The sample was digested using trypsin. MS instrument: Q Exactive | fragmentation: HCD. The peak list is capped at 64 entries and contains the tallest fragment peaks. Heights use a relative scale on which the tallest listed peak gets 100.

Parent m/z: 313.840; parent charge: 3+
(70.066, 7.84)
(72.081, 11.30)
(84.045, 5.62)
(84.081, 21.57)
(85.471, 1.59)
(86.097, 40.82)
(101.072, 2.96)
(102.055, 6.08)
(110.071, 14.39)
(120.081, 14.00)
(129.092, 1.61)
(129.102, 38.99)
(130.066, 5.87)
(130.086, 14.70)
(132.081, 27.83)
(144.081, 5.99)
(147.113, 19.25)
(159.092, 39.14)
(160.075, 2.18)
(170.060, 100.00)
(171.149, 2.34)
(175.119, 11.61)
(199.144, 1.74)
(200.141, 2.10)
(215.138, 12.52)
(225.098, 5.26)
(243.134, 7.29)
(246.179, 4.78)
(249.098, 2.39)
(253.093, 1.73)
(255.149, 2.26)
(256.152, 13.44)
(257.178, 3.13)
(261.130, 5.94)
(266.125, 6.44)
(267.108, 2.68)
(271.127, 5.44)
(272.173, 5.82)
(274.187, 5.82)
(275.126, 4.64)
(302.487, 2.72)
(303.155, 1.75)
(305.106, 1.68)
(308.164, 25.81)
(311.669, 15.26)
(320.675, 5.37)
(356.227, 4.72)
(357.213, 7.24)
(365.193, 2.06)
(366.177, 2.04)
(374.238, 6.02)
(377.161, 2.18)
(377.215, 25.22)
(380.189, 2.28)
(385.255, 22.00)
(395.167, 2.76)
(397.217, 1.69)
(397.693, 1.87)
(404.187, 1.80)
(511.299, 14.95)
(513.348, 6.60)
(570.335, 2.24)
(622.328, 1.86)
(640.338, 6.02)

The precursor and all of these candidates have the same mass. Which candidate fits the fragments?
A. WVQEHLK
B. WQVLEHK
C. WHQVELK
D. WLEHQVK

D, namely WLEHQVK. b and y ions matched in the spectrum: 2 for A, 2 for B, 2 for C and 8 for D.

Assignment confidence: near certain
Peaks accounted for: 86.097: imm L/I; 159.092: imm W; 129.102: y1-18; 308.164: prec-17^3; 377.215: y6^2; 84.081: imm K-17; 147.113: y1; 311.669: y5-18^2; 511.299: y4; 130.086: y1-17; 110.071: imm H; 256.152: y4^2; 215.138: int. LE-28; 72.081: imm V; 243.134: int. LE; 357.213: y3-17; 266.125: int. HQ; 102.055: imm E; 374.238: y3; 640.338: y5; 272.173: a2; 84.045: imm E-18; 320.675: y5^2; 246.179: y2; 356.227: y3-18; 101.072: imm Q; 395.167: int. EHQ; 267.108: int. EH; 249.098: int. EH-18; 380.189: int. LEH; 365.193: int. HQV; 622.328: y5-18